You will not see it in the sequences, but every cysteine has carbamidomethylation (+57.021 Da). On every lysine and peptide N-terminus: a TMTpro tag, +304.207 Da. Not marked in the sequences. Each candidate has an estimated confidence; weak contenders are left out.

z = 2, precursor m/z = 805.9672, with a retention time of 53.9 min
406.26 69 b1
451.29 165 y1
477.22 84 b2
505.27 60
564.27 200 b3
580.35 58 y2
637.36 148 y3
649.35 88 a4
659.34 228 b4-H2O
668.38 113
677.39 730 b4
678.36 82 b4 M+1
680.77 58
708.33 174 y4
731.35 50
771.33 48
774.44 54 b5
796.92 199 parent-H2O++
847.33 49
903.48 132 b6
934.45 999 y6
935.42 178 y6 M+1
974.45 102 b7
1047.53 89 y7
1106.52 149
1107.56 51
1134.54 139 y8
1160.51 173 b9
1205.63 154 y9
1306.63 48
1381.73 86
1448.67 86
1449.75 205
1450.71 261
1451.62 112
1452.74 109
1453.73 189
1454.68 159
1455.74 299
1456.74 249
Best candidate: TASLPEAGEK - 99%
Calculated monoisotopic mass: 1609.9172 Da
Share of listed intensity explained: 64%
Bonds covered: 9 of 9
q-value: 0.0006
Stretches of unproven order: none

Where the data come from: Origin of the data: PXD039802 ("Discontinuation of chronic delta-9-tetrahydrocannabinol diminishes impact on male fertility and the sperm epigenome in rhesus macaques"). The sample under study is from Macaca mulatta. Conditions of this sample: run type: fraction series; material: seminal fluid; mixed conditions: pre-THC, moderate THC, heavy THC and post-discontinuation samples plus pooled reference. The protease used was trypsin. The mass spectrometer used for acquisition was Orbitrap Fusion. Fragment m/z values are accurate only to about 0.5.